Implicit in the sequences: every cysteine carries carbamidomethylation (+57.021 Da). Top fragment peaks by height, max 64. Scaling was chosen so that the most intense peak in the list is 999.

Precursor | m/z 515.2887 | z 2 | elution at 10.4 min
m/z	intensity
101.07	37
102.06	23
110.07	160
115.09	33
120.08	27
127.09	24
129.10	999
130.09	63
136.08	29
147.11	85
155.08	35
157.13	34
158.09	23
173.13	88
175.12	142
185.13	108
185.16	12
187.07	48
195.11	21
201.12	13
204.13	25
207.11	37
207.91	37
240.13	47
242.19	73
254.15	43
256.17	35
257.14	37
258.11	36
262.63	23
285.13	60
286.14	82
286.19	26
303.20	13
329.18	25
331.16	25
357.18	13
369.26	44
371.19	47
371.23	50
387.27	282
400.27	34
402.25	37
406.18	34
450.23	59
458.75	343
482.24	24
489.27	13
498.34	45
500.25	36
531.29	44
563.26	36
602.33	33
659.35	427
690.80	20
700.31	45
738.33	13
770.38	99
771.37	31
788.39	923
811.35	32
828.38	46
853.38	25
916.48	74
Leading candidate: LKEGAENLR
Confidence in the match: favoured, 65%
Other candidates: IKEGAENLR (outside chance, 30%)
Measured neutral mass: 1028.563 Da
Labelled peaks for the leading candidate: 102.06 (imm E); 158.09 (y1-NH3); 175.12 (y1); 187.07 (internal EG); 242.19 (b2); 257.14 (y4-H2O^2+); 258.11 (internal EGA); 357.18 (internal ENL); 371.23 (b3); 402.25 (y3); 450.23 (y8-NH3^2+); 458.75 (y8^2+); 531.29 (y4); 602.33 (y5); 659.35 (y6); 770.38 (y7-H2O); 788.39 (y7); 916.48 (y8)

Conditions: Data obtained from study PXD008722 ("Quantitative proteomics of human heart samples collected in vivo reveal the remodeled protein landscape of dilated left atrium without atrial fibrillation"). Sample source (organism): Homo sapiens. Tissue homogenized, TCA precipitated, reduced/alkylated, Lys-C/trypsin in-solution digest, C18 SepPak desalting, high-pH reversed-phase prefractionation into 12 fractions; nano-LC C18 1 h gradient, Q Exactive HF, positive ESI, data-dependent Top12 HCD. Conditions of this sample: material: right atrium biopsy; clinical group: mitral valve regurgitation; fraction: 1. Cleavage enzyme: trypsin. Fragmentation type: HCD.